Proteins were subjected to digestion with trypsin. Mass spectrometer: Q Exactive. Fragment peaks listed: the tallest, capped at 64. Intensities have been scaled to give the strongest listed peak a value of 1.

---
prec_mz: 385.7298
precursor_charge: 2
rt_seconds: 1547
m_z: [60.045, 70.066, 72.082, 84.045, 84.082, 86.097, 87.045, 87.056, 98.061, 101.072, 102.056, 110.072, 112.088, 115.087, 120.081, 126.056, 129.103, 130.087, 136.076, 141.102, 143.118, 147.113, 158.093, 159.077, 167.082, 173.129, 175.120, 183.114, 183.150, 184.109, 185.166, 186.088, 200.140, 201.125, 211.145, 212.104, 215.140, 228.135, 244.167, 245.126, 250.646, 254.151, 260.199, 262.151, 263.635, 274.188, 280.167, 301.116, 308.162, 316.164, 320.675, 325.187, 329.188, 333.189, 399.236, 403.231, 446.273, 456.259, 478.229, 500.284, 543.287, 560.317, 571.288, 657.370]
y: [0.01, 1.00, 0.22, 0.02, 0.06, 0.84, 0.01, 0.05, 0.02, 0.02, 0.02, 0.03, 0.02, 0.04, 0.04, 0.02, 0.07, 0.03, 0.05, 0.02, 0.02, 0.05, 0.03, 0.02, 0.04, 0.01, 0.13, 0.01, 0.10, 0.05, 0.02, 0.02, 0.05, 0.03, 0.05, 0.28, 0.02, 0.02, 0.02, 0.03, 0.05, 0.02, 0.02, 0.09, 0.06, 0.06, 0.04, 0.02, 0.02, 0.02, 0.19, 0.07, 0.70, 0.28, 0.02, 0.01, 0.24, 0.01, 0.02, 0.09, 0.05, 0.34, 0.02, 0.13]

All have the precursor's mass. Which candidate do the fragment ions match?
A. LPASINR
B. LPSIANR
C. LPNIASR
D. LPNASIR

C
b and y ions with a match: 5 for A, 5 for B, 9 for C and 7 for D.

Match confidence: very strong, 99%
Explained peaks:
175.12 y(1)
262.15 y(2)
333.19 y(3)
446.27 y(4)
560.32 y(5)
657.37 y(6)
329.19 y(6)++
211.15 b(2)
325.19 b(3)
158.09 y(1)-NH3
245.13 y(2)-NH3
316.16 y(3)-NH3
543.29 y(5)-NH3
320.68 y(6)-NH3++
308.16 b(3)-NH3
183.15 a(2)
159.08 int(AS)
184.11 int(PN-CO)
200.14 int(NI-CO)
212.10 int(PN)
228.14 int(NI)
60.05 S immonium
70.07 P immonium
86.10 L/I immonium
87.06 N immonium
112.09 R-NH3 immonium